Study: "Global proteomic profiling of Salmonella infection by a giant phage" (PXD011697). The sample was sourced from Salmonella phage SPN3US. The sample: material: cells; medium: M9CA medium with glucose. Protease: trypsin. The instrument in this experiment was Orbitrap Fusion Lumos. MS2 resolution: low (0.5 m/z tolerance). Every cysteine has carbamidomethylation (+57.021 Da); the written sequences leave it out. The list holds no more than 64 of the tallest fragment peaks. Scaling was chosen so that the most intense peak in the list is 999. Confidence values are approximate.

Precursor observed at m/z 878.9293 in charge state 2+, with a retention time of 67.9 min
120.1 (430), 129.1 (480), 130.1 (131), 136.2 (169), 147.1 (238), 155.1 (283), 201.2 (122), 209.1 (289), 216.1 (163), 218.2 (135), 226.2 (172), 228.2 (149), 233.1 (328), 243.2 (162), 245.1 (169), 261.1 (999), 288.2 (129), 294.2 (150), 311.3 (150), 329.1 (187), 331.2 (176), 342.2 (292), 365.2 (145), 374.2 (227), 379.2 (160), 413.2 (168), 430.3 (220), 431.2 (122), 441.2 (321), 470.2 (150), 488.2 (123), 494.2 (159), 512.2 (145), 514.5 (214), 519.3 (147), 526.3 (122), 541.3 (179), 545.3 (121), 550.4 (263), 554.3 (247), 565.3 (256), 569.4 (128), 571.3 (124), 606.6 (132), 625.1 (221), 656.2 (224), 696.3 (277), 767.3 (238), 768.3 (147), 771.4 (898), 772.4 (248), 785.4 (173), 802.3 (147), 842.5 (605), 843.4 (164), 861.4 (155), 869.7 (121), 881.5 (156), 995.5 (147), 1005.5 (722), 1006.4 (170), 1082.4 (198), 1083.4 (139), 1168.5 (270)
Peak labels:
| m/z | ion |
|---|---|
| 147.1 | y1 +K |
| 218.2 | y2 +A |
| 331.2 | y3 +I |
| 430.3 | y4 +V |
| 545.3 | y5 +D |
| 771.4 | y7 +PE |
| 842.5 | y8 +A |
| 1005.5 | y9 +Y |
| 1168.5 | y10 +Y |
| 261.1 | b2 +ME |
| 374.2 | b3 +I |
| 488.2 | b4 +N |
| 129.1 | y1-H2O |
| 470.2 | b4-H2O |
| 571.3 | b5-H2O |
| 233.1 | a2 |
| 136.2 | Imm-Y |
| 772.4 | y7 isotope |
| 843.4 | y8 isotope |
| 1006.4 | y9 isotope |
ID: MEINTYYAPEDVIAK (0.99)
Chemical formula: C79H121N17O26S; Precursor mass error: +2.9 ppm; Share of listed intensity explained: 44%; Bonds covered: 12 of 14; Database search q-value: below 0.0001; Neutral mass: 1755.844 Da